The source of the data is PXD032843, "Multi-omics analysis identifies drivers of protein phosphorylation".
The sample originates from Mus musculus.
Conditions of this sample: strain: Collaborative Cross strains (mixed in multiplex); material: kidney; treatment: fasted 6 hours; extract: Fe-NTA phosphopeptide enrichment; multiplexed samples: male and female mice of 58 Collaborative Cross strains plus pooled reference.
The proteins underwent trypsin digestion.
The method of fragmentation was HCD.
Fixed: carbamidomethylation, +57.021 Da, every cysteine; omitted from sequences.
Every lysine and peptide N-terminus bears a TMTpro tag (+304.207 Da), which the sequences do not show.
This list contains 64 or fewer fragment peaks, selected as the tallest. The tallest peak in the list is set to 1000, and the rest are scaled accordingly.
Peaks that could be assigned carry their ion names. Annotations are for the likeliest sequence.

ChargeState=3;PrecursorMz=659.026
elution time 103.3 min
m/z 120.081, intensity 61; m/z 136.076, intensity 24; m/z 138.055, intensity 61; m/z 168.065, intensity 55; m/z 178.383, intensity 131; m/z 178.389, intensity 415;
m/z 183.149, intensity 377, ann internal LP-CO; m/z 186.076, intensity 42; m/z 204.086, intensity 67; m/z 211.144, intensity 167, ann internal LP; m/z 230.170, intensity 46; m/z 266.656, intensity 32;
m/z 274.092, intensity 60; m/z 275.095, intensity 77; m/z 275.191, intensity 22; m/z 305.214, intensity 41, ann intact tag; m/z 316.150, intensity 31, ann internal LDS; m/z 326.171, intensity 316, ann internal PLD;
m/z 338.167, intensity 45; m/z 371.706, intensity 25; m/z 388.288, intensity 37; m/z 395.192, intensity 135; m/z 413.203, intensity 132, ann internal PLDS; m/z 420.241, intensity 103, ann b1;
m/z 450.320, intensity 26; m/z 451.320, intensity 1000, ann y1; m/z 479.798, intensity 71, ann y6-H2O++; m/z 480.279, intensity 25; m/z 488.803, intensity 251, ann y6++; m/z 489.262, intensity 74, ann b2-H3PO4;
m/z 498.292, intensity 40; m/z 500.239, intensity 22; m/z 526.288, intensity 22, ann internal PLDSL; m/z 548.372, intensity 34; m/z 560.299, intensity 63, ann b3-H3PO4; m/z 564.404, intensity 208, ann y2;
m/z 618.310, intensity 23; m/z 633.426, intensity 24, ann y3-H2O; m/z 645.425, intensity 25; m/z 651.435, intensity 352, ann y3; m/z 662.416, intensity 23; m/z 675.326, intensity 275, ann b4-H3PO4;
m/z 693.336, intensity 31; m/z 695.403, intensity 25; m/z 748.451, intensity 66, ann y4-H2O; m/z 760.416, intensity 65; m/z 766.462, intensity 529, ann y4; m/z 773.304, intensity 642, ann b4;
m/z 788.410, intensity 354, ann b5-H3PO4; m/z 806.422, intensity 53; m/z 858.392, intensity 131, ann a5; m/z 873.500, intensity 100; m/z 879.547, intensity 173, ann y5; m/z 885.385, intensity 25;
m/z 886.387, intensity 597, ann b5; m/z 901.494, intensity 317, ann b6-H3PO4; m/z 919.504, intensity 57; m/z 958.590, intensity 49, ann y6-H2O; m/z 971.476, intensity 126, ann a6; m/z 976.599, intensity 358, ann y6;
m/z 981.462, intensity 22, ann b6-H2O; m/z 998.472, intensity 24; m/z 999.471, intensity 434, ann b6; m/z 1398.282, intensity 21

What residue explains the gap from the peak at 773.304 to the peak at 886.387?
The spacing of 113.083 matches leucine or isoleucine (L/I), whose residue mass is 113.084.

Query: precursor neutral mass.
Applying (m/z − 1.00728) × 3 yields 1974.056 Da.

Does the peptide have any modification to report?
Yes. Present: phosphorylation on S2.

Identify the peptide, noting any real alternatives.
DS(ph)ADLLPLDSLK - firm, 99%